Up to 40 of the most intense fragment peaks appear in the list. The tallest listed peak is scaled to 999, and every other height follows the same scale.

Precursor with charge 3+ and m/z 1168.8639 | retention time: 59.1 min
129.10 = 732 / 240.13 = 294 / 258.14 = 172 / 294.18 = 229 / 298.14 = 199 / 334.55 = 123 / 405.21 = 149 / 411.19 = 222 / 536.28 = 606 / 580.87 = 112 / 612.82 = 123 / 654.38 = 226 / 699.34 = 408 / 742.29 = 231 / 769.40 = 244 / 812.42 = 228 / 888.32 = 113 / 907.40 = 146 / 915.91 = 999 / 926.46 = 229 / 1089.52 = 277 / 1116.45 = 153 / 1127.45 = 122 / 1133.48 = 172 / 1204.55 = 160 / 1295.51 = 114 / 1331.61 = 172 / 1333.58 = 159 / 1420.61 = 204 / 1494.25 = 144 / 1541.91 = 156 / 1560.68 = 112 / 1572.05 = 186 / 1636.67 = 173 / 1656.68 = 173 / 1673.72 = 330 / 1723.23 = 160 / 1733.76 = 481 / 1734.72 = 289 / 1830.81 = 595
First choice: VSEKPLDGTTSTDNNNPPSESEDYNLYNQFK with an M+1 precursor
Match probability: 0.90
Alternatives: none
Modified residues: none; Calculated mass: 3502.5648 Da; Source protein: Rab3 GTPase-activating protein catalytic subunit (RAB3GAP1, Q15042); Protein positions: 419-449; Species: Homo sapiens; Precursor neutral mass: 3503.570 Da (M+1 peak)
Peak identities:
mz,ion
129.10,y1-H2O
240.13,int. EK-H2O
258.14,int. EK
294.18,y2
298.14,b3-H2O
405.21,y3-NH3
411.19,int. PPSE
536.28,y4
654.38,b6
699.34,y5
769.40,b7
812.42,y6
907.40,y15-NH3^2
915.91,y15^2
926.46,y7
1089.52,y8
1204.55,y9
1331.61,b13
1333.58,y10
1420.61,y11
1673.72,b16
1733.76,y14
1830.81,y15

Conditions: Sample organism: Homo sapiens. Sample conditions: clinical group: histologically normal; time: adult; material: B cells; extract: basic reversed-phase peptide fractionation; method: basic reversed-phase fractionation, LTQ Orbitrap Elite; fraction: 03. Acquired with HCD fragmentation.